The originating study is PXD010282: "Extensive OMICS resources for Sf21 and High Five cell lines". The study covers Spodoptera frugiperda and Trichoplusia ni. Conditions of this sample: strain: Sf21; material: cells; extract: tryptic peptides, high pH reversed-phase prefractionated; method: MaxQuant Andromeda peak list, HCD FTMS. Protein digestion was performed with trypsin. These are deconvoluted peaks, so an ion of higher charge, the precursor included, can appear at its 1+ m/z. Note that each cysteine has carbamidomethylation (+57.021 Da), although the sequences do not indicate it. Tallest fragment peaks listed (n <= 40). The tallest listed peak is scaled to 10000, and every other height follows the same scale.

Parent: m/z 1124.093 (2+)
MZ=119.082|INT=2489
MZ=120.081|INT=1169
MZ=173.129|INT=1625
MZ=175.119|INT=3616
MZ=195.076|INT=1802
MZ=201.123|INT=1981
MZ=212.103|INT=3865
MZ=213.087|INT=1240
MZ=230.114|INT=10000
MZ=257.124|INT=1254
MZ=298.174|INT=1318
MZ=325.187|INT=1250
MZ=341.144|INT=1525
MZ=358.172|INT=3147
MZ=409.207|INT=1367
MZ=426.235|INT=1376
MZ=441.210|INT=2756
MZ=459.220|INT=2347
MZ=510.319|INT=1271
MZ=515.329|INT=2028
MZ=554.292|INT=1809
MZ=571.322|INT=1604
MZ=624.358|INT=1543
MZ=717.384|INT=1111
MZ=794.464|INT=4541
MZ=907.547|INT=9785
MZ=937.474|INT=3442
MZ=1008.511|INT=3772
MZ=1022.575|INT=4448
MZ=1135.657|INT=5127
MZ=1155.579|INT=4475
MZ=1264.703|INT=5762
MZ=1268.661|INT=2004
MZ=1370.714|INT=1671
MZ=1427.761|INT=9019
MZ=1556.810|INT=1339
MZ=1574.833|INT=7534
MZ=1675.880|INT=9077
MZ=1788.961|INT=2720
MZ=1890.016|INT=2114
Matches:
1. TQQTLTFYELDLGLNHVVR (almost certain)
PTMs: none; Elemental formula: C101H159N27O31; Monoisotopic mass: 2246.1695 Da; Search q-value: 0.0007; Precursor neutral mass: 2246.171 Da
Assignments: 120.081 imm(F), 175.119 y(1), 212.103 b(2)-18, 213.087 b(2)-17, 230.114 b(2), 257.124 internal QQ, 341.144 b(3)-17, 358.172 b(3), 441.210 b(4)-18, 459.220 b(4), 510.319 y(4), 554.292 b(5)-18, 624.358 y(5), 794.464 y(7), 907.547 y(8), 1022.575 y(9), 1135.657 y(10), 1264.703 y(11), 1427.761 y(12), 1556.810 y(13)-18, 1574.833 y(13), 1675.880 y(14), 1788.961 y(15), 1890.016 y(16)